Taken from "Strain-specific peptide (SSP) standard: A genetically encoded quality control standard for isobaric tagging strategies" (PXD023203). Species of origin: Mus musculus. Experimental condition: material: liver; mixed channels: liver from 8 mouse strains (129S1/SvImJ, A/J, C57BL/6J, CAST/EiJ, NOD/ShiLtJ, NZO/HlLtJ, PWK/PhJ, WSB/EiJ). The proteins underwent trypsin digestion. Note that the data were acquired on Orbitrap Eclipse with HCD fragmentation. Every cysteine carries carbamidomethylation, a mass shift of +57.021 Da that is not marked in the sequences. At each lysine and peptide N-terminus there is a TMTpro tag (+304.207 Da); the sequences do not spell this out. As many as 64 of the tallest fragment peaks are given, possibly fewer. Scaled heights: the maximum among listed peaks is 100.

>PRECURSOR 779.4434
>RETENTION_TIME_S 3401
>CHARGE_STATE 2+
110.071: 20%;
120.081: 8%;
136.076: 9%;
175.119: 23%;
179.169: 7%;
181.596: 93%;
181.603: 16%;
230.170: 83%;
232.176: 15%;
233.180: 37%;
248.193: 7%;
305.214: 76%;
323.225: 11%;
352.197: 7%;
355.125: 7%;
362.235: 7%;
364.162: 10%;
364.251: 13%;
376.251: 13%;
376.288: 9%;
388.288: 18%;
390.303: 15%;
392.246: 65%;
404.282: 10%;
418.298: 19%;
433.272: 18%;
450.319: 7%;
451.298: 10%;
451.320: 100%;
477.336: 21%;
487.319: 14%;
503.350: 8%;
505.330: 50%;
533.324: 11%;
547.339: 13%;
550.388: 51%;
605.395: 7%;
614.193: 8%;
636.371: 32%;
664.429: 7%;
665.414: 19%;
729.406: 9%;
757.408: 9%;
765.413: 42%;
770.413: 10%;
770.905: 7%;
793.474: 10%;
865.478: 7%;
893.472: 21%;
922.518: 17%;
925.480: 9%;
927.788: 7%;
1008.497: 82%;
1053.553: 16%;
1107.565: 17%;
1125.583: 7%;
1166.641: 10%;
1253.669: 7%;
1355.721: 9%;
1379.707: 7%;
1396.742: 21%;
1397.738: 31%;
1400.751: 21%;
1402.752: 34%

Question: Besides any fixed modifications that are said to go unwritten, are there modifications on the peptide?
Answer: No modification to report.

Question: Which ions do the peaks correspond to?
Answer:
tag ion: 305.214
a1: 364.251
b1: 392.246
y1: 451.320
a2: 477.336
b2-H2O: 487.319
b2: 505.330
y2: 550.388
b3: 636.371
y3: 665.414
b4: 765.413
y4: 793.474
a5: 865.478
b5: 893.472
y5: 922.518
b6: 1008.497
y6: 1053.553
b7: 1107.565
y7: 1166.641

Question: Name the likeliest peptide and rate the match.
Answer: {"SLMEQDVK": "99%"}

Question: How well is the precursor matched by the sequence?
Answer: The deviation from the calculated m/z of 779.4437 is -0.4 ppm.